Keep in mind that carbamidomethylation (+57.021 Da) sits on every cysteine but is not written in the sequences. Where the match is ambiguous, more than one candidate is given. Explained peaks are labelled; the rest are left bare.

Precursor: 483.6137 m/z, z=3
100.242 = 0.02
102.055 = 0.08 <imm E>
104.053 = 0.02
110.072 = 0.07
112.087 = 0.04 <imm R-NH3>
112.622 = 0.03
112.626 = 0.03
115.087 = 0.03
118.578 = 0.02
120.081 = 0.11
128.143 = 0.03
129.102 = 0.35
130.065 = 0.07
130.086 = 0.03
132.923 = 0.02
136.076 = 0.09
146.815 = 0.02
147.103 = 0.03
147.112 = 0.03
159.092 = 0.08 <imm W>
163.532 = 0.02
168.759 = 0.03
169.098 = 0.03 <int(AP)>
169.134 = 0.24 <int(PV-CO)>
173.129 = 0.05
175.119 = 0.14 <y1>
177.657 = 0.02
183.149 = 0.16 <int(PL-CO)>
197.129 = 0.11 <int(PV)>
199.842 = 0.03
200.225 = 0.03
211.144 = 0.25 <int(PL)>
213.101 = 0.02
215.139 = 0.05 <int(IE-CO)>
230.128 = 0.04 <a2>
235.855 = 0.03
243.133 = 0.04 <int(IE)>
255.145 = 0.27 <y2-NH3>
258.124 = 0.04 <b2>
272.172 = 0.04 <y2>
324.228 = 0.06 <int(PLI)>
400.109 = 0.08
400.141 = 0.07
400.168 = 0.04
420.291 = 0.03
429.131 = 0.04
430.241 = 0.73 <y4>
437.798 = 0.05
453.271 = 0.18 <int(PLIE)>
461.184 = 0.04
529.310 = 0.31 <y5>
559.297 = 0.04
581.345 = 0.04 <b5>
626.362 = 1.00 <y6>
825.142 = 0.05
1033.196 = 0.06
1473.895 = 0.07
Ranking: {"WAPLIEIPVSAPR": 0.99}
Mods: none | Precursor error: +0.4 ppm | Intensity explained: 68% | Source protein: Titin (A0A5K4F423) | Position in protein: 4723-4735 | Precursor neutral mass: 1447.819 Da | Stretches of unproven order: W1-A2, P3-I5, E6-I7, S10-A11

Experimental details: The sample material stems from Schistosoma mansoni. Sample conditions: material: esophageal fragment; time: adult, 45 days after mouse infection. Cleaved with trypsin.